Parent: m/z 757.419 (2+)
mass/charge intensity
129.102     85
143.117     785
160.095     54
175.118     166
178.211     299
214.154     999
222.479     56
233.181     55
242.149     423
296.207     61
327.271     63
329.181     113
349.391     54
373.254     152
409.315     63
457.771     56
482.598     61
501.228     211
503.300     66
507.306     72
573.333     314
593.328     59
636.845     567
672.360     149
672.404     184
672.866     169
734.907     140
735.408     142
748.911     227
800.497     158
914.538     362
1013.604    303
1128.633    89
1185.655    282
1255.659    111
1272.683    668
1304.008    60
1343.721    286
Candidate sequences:
1. (+57.02)-LASGDVNKVAEVVR (fair, 70%)
Precursor neutral mass: 1512.823 Da
Explained peaks: 175.12: y_1, 373.25: y_3, 573.33: y_5, 672.40: y_6, 800.50: y_7, 914.54: y_8, 457.77: y_8^2, 1013.60: y_9, 507.31: y_9^2, 1128.63: y_10, 1185.66: y_11, 593.33: y_11^2, 1272.68: y_12, 636.85: y_12^2, 1343.72: y_13, 672.36: y_13^2, 242.15: b_2, 329.18: b_3, 501.23: b_5, 1255.66: y_12-NH3, 143.12: a_1, 214.15: a_2, 672.87: y_13^2+i

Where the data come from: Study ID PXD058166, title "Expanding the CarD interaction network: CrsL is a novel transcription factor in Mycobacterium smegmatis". The sample comes from Mycolicibacterium smegmatis. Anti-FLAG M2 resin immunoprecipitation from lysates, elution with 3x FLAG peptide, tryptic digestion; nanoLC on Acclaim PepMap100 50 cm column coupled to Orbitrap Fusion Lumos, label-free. Sample conditions: material: cells; genotype: CarD-FLAG; treatment: anhydrotetracycline induction; dose: 1 ng/mL anhydrotetracycline; time: stationary phase (24 h); medium: Middlebrook 7H9 with 0.2% glycerol and 0.05% Tween 80; extract: anti-FLAG immunoprecipitation eluate. Proteins were digested with trypsin. Acquired on Orbitrap Fusion Lumos with HCD.